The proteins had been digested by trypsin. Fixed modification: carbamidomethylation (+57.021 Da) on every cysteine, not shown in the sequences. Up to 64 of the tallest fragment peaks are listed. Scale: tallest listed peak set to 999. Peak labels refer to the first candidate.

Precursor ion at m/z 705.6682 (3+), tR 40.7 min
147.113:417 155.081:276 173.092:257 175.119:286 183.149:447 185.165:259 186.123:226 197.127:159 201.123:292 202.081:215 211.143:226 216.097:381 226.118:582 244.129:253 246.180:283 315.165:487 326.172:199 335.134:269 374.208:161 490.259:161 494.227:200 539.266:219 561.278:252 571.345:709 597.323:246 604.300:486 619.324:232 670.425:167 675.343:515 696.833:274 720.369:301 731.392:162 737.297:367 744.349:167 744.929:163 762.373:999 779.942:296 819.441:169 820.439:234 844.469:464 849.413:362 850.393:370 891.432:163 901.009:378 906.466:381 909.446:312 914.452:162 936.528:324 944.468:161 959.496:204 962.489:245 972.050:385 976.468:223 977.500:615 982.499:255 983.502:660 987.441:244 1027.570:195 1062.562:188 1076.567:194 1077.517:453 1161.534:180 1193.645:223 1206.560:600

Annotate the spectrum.
y1+ +K 147.113, y4+ +SQQ 490.259, y5+ +N 604.300, y6+ +A 675.343, y7+ +S 762.373, y8+ +F 909.446, y15++ 891.432, y17++ +GI 976.468, b6+ 720.369, b7+ +E 849.413, b8+ +L 962.489, b9+ +D 1077.517, b9++ 539.266, b10+ +E 1206.560, y7-H2O+ 744.349, b8-H2O+ 944.468

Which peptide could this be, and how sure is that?
YGITREELDEFSANSQQK (prob. 99%)

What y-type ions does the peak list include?
y1, y4, y5, y6, y7, y8, y15 and y17.

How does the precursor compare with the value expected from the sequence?
Since the calculated m/z is 705.6712, the error works out to -4.2 ppm.

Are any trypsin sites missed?
Uncut after R5; total 1.

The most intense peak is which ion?
The ion y7+ accounts for m/z 762.373: the last 7 residues (SANSQQK), charge 1+.